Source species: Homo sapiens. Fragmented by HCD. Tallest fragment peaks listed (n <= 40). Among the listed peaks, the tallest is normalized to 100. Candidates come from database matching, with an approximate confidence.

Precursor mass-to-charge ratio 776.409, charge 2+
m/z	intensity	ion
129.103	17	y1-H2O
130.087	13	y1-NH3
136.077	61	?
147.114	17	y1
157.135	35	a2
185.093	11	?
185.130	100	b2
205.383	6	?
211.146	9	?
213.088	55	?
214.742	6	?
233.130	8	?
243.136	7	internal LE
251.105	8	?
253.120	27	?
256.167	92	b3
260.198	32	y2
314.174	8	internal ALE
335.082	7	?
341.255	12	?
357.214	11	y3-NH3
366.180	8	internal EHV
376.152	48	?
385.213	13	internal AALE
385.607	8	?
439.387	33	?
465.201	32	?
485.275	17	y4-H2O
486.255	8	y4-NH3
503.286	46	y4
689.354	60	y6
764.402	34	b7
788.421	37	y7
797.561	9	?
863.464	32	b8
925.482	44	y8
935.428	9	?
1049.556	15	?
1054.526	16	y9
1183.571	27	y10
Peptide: LAALEEHVADENLK
P(correct): 99%
Modified residues: none
From protein: Oxidoreductase-like domain-containing protein 1 (OXLD1, Q5BKU9)
Location: 119-132
Organism: Homo sapiens
Neutral mass: 1550.803 Da